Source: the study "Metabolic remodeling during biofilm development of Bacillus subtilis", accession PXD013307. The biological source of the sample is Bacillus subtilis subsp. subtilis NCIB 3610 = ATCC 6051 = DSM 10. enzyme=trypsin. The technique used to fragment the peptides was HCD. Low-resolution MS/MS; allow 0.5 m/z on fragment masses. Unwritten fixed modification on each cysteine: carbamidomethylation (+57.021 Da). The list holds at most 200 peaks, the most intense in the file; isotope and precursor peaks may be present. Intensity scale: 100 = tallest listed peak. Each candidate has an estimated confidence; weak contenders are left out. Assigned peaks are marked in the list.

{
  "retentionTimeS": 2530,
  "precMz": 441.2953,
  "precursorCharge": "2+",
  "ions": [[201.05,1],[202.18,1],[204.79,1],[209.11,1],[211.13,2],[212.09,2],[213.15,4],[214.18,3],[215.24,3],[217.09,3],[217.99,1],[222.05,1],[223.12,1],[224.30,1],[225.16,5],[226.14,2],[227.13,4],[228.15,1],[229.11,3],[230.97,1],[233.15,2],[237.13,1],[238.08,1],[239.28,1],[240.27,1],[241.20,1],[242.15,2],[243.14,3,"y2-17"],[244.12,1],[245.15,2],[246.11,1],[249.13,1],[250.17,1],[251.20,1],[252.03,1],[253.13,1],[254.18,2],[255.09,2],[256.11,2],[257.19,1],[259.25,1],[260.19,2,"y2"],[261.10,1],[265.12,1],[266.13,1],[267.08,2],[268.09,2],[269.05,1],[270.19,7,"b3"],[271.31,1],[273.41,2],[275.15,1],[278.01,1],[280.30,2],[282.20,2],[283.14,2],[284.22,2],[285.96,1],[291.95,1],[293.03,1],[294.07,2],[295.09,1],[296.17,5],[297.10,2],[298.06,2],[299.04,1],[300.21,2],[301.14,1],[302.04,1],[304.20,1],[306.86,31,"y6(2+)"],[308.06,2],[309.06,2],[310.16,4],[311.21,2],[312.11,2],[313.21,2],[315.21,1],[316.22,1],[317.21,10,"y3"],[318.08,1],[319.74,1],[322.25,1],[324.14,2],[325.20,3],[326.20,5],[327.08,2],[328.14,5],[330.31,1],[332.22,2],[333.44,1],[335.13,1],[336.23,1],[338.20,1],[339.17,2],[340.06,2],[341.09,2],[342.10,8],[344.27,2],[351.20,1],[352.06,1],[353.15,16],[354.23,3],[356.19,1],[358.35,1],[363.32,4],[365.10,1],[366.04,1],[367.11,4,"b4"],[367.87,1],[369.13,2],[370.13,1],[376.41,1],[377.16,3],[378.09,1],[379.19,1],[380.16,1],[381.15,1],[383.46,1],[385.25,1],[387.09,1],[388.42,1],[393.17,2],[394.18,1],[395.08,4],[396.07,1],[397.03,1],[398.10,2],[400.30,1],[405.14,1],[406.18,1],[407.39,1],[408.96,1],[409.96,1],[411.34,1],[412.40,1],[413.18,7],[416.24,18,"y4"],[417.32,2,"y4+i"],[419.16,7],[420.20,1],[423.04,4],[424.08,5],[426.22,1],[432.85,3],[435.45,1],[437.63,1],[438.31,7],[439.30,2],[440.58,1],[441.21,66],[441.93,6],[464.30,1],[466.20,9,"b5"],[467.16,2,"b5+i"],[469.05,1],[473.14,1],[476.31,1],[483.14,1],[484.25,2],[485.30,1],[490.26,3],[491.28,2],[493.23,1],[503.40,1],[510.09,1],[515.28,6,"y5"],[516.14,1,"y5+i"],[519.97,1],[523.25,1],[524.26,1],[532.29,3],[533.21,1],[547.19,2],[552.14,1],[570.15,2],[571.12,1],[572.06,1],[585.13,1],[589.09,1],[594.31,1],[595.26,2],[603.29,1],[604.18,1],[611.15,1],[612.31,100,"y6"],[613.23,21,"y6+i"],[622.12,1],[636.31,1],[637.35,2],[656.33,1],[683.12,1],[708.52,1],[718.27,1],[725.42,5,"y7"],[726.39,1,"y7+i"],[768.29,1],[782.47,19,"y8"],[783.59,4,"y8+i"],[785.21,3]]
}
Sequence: VGIPVVGIK - secure
Modifications: none
Molecular formula: C42H76N10O10
Precursor error: +1.7 ppm
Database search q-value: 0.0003
Source protein: Aminopeptidase YwaD (ywaD, P25152)
Location: 194-202
Protein's organism: Bacillus subtilis
Order not shown by the fragments: I8-K9